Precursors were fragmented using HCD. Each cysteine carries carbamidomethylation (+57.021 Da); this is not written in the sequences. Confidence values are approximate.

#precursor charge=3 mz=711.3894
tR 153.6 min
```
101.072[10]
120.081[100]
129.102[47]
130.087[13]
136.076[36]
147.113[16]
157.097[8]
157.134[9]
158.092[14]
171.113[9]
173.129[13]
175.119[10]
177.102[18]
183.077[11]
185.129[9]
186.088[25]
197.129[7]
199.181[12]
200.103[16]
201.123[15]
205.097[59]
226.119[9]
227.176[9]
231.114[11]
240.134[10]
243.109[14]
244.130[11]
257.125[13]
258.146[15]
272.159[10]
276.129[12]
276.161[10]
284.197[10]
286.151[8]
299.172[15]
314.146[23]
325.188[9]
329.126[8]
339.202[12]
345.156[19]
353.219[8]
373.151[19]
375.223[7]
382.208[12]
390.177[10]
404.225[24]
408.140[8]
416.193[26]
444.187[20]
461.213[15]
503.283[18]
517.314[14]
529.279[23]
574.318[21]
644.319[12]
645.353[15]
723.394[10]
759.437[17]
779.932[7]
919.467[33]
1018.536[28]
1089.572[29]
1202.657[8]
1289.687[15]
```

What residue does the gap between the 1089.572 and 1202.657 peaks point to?
The spacing comes out at 113.085. That corresponds to leucine or isoleucine (L/I), residue mass 113.084.

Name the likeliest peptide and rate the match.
{"FGANAILGVSLAVCKAGAVEKG": "firm"}

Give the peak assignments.
120.08 imm. F; 205.10 b2; 919.47 y9; 1089.57 y11; 1018.54 y10; 314.15 GANA internal; 444.19 b5-NH3; 373.15 b4-NH3; 177.10 a2; 503.28 y5; 759.44 y8; 200.10 AGA internal; 1289.69 y13; 645.35 y13^2+; 299.17 NAI internal; 461.21 b5; 243.11 GAN internal; 257.13 ANA internal; 244.13 GVS internal; 284.20 ILG internal; 272.16 SLA internal; 390.18 b4; 723.39 y15^2+; 226.12 GVS-H2O internal; 1202.66 y12; 779.93 y16^2+